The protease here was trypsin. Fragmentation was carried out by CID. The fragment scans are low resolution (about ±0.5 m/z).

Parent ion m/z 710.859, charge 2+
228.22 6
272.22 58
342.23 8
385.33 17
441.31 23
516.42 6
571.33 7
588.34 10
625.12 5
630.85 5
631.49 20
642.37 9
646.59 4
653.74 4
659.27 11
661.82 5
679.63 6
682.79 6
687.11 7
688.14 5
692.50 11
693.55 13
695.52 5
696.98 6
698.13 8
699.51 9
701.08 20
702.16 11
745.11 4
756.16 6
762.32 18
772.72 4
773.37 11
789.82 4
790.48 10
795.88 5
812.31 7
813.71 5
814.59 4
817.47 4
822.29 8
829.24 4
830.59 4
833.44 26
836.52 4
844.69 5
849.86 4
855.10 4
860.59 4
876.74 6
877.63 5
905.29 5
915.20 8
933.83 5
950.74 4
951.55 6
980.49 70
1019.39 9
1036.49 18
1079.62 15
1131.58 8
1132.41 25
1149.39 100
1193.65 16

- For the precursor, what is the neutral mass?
  Taking the proton mass 1.00728 off the m/z and then multiplying by 2 gives 1419.703 Da.

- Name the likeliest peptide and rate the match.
    NLNVFAMDMIPR, probability 99%

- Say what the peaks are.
  272.22 -> y2; 385.33 -> y3; 516.42 -> y4; 631.49 -> y5; 762.32 -> y6; 833.44 -> y7; 980.49 -> y8; 1079.62 -> y9; 1193.65 -> y10; 228.22 -> b2; 342.23 -> b3; 441.31 -> b4; 588.34 -> b5; 659.27 -> b6; 790.48 -> b7; 1036.49 -> b9; 1149.39 -> b10; 571.33 -> b5-NH3; 642.37 -> b6-NH3; 773.37 -> b7-NH3; 1019.39 -> b9-NH3; 1131.58 -> b10-H2O

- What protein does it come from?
  NAD(P) transhydrogenase, mitochondrial (CGI_10012611, K1QU53), residues 161 to 172.